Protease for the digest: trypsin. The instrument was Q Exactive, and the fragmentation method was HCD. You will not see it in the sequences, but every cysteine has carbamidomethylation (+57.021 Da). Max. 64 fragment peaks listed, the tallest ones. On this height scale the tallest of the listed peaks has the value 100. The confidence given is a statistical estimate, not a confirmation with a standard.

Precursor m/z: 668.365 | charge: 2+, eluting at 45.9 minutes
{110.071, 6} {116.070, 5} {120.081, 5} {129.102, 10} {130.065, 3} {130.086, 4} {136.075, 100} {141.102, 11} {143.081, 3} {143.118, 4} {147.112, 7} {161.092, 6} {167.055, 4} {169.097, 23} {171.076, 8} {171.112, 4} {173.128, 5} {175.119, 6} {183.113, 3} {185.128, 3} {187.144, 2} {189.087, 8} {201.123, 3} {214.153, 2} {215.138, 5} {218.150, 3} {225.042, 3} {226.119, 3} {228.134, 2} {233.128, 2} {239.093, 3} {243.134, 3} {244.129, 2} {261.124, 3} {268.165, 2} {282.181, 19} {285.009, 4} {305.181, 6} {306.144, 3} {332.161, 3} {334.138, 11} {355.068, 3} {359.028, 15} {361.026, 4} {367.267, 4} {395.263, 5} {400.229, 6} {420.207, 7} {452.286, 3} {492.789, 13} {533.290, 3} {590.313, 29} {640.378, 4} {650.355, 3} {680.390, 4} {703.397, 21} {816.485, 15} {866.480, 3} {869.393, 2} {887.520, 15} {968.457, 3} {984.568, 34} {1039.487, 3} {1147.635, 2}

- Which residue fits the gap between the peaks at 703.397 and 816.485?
  The gap is 113.088, which matches leucine or isoleucine (L/I), residue mass 113.084.

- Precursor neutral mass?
  Taking the proton mass 1.00728 off the m/z and then multiplying by 2 gives 1334.715 Da.

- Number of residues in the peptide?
  Its length is 13 residues.

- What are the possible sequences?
  STYPALLGLDSAK
Assignment confidence: 99%

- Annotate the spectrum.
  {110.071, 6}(unassigned) {116.070, 5}(unassigned) {120.081, 5}(unassigned) {129.102, 10}(y1-18) {130.065, 3}(unassigned) {130.086, 4}(y1-17) {136.075, 100}(imm Y) {141.102, 11}(PA-28 internal) {143.081, 3}(unassigned) {143.118, 4}(LG-28 internal) {147.112, 7}(y1) {161.092, 6}(a2) {167.055, 4}(unassigned) {169.097, 23}(PA internal) {171.076, 8}(b2-18) {171.112, 4}(LG internal) {173.128, 5}(unassigned) {175.119, 6}(unassigned) {183.113, 3}(unassigned) {185.128, 3}(AL internal) {187.144, 2}(unassigned) {189.087, 8}(b2) {201.123, 3}(y2-17) {214.153, 2}(unassigned) {215.138, 5}(unassigned) {218.150, 3}(y2) {225.042, 3}(unassigned) {226.119, 3}(unassigned) {228.134, 2}(unassigned) {233.128, 2}(YP-28 internal) {239.093, 3}(unassigned) {243.134, 3}(unassigned) {244.129, 2}(unassigned) {261.124, 3}(YP internal) {268.165, 2}(unassigned) {282.181, 19}(PAL internal) {285.009, 4}(unassigned) {305.181, 6}(y3) {306.144, 3}(unassigned) {332.161, 3}(YPA internal) {334.138, 11}(b3-18) {355.068, 3}(unassigned) {359.028, 15}(unassigned) {361.026, 4}(unassigned) {367.267, 4}(unassigned) {395.263, 5}(PALL internal) {400.229, 6}(y8-17^2) {420.207, 7}(y4) {452.286, 3}(PALLG internal) {492.789, 13}(y10^2) {533.290, 3}(y5) {590.313, 29}(y6) {640.378, 4}(unassigned) {650.355, 3}(unassigned) {680.390, 4}(unassigned) {703.397, 21}(y7) {816.485, 15}(y8) {866.480, 3}(unassigned) {869.393, 2}(unassigned) {887.520, 15}(y9) {968.457, 3}(unassigned) {984.568, 34}(y10) {1039.487, 3}(unassigned) {1147.635, 2}(y11)